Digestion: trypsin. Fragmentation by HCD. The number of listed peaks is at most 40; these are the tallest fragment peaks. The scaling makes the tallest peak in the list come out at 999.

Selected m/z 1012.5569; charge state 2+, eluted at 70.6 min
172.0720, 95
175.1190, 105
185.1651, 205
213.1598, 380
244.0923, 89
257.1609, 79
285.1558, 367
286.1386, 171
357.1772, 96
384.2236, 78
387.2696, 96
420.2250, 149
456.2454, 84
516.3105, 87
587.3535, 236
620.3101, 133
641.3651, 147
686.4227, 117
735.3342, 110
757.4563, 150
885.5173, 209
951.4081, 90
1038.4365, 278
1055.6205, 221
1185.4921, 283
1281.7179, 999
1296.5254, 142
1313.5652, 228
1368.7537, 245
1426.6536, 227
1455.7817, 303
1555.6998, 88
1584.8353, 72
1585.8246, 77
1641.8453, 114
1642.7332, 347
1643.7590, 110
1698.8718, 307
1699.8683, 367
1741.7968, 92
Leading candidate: VLIGGESSPEGLQAVAELVR (very strong, 99%)
PTMs: none | Elemental formula: C88H150N24O30 | Monoisotopic mass: 2023.0950 Da | Error: +2.1 ppm | Cleavages seen: 15 of 19 | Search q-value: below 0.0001 | Precursor neutral mass: 2023.099 Da
Fragment assignments: 175.1190 [y1], 387.2696 [y3], 516.3105 [y4], 587.3535 [y5], 686.4227 [y6], 757.4563 [y7], 885.5173 [y8], 1055.6205 [y10], 1281.7179 [y12], 641.3651 [y12++], 1368.7537 [y13], 1455.7817 [y14], 1584.8353 [y15], 1641.8453 [y16], 1698.8718 [y17], 213.1598 [b2], 257.1609 [y2-NH3], 185.1651 [a2], 244.0923 [int GGE], 357.1772 [int IGGE], 1699.8683 [y17 iso1]